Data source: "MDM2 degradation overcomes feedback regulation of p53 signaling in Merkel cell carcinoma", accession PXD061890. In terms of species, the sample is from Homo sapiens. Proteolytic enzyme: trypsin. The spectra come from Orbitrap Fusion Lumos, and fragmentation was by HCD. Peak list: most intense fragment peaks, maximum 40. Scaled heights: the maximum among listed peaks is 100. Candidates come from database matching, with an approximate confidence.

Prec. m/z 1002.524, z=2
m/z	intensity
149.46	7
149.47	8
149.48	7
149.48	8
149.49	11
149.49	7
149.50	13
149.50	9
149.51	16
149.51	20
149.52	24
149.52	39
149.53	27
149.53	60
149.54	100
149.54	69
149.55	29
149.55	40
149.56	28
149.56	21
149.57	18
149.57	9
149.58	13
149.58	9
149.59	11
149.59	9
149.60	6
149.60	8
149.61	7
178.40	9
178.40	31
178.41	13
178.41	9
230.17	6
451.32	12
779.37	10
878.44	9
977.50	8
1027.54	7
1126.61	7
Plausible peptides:
1) [TMTpro]-C[Carbamidomethyl]EANVVEC[Carbamidomethyl]SSLK[TMTpro] (confidence 90%)
Modifications: a TMTpro tag on the N-terminus, carbamidomethylation on C1, carbamidomethylation on C8 and a TMTpro tag on K12
Calculated mass: 2003.0313 Da
Bonds covered: 4 of 11
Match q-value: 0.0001
Protein match: Slit homolog 1 protein (SLIT1, O75093)
Residues: 519-530
Protein's organism: Homo sapiens
Neutral mass: 2003.033 Da
Order taken from the database: C1-N4, E7-L11
Peak assignments: 451.32 y1, 1027.54 y6, 1126.61 y7, 779.37 b4, 878.44 b5, 977.50 b6